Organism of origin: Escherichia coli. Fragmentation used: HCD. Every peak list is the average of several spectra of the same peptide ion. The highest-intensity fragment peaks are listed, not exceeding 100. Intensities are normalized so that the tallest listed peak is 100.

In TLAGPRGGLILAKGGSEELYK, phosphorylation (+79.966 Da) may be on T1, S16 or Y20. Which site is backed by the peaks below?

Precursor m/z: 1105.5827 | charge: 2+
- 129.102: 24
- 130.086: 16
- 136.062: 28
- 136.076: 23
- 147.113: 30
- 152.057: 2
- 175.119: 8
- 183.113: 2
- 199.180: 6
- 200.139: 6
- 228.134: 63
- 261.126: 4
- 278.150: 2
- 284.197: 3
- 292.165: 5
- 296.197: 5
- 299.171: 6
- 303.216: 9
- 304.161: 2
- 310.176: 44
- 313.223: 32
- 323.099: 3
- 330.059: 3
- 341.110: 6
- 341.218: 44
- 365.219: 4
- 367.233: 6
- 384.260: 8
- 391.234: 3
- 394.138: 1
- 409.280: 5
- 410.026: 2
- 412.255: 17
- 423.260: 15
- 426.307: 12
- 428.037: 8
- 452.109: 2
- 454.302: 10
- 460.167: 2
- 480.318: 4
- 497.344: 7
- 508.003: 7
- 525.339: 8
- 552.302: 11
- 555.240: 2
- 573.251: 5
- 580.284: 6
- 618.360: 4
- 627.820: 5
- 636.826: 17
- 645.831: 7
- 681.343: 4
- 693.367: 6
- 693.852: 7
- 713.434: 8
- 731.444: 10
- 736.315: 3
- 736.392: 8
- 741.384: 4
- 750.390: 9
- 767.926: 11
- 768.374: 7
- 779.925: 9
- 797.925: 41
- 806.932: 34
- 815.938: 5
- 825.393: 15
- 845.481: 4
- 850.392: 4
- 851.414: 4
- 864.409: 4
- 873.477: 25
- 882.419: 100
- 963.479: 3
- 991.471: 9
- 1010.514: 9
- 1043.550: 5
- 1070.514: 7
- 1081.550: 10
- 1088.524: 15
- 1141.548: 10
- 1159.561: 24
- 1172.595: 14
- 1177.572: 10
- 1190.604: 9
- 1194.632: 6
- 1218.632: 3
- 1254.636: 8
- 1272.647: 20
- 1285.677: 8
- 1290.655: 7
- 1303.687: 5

The peptide is T[Phospho]LAGPRGGLILAKGGSEELYK, with the modification on T1. T1 accounts for y15(2+) at 767.926, y7 at 825.393 and y8 at 882.419, which S16 cannot do. Judged by y2 at 310.176, y7 at 825.393 and y8 at 882.419, the fit is to T1 and not to Y20.

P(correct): 0.99
Peak identities:
882.419 → y8
228.134 → GGL internal
341.218 → GGLI internal
310.176 → y2
313.223 → LAK internal
147.113 → y1
129.102 → y1-H2O
136.076 → Imm-Y
130.086 → y1-NH3
825.393 → y7
423.260 → y3
426.307 → ILAK internal
767.926 → y15(2+)
552.302 → y4
1081.550 → y10
1010.514 → y9
768.374 → y6
1194.632 → y11
292.165 → y2-H2O
681.343 → y5
864.409 → y8-H2O
284.197 → GLI internal